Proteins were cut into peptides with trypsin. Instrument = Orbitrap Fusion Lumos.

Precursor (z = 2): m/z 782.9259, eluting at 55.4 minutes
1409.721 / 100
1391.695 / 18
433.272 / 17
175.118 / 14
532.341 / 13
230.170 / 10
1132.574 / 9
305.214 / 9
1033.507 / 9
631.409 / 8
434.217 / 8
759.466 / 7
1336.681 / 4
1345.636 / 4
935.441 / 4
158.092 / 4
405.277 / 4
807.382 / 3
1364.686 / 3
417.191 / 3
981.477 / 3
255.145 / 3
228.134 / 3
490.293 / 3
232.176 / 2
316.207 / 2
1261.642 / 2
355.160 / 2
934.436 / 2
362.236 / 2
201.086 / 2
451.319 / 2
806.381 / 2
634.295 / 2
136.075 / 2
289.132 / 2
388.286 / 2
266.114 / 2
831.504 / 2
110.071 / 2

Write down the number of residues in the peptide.
It contains 11 residues.

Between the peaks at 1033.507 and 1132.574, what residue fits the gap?
The observed gap, 99.067, agrees with the residue mass of valine (V), 99.068.

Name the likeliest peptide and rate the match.
- (+304.21)-QVVQATAEQMR - confident

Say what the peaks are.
{"y1": 175.12, "y3": 434.22, "y5": 634.30, "y7": 806.38, "y8": 934.44, "y9": 1033.51, "y10": 1132.57, "b1": 433.27, "b2": 532.34, "b3": 631.41, "b4": 759.47, "y1-NH3": 158.09, "y2-NH3": 289.13, "y3-NH3": 417.19, "a1": 405.28, "cleaved tag": 305.21}

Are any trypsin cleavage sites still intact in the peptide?
Zero.

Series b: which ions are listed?
b1, b2, b3 and b4.

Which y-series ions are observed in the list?
y1, y3, y5, y7, y8, y9 and y10.

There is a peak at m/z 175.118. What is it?
mz=175.118; ion=y1; description=the last residue (R), charge 1+